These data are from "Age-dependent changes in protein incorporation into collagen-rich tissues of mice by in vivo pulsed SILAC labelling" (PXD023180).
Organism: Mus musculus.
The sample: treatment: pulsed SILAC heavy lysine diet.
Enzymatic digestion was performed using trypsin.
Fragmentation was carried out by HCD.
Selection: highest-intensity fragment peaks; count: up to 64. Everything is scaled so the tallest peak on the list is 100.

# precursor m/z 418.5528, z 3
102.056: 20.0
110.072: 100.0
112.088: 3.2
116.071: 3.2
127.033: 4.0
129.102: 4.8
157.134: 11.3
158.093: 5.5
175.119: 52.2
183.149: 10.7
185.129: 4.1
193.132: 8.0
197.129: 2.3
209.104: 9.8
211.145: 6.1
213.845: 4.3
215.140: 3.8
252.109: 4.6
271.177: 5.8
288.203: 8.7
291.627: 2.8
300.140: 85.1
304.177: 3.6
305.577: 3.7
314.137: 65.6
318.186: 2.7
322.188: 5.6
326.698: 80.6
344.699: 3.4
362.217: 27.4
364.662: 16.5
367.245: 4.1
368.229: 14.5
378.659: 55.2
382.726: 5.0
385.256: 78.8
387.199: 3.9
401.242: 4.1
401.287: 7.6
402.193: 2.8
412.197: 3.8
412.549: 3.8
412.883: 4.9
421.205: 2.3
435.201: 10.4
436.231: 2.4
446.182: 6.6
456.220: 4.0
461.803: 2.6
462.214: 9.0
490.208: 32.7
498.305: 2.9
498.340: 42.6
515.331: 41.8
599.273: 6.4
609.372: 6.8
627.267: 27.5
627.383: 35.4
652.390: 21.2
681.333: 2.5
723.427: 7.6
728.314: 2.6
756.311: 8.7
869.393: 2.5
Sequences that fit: {"RETCHELPIR": "firm"}
Modifications: none | Matched intensity: 62% | Bonds covered: 7 of 9 | Protein match: Collagen alpha-1(IX) chain (Col9a1, Q05722) | Position in protein: 249-258 | Precursor neutral mass: 1252.637 Da
Interpreted peaks: y_1 175.119; y_2 288.203; y_3 385.256; y_3(2+) 193.132; y_4 498.340; y_5 627.383; y_6(2+) 382.726; b_3 387.199; b_4 490.208; b_5 627.267; b_5(2+) 314.137; b_6 756.311; b_6(2+) 378.659; b_7 869.393; b_7(2+) 435.201; y_1-NH3 158.093; y_2-NH3 271.177; y_3-H2O 367.245; y_3-NH3 368.229; y_5-H2O 609.372; a_4 462.214; a_5 599.273; a_6 728.314; p-H2O(3+) 412.549; internal LP-CO 183.149; internal LP 211.145; immonium E 102.056; immonium H 110.072; immonium R-NH3 112.088; p-H2O(3+) isotope 412.883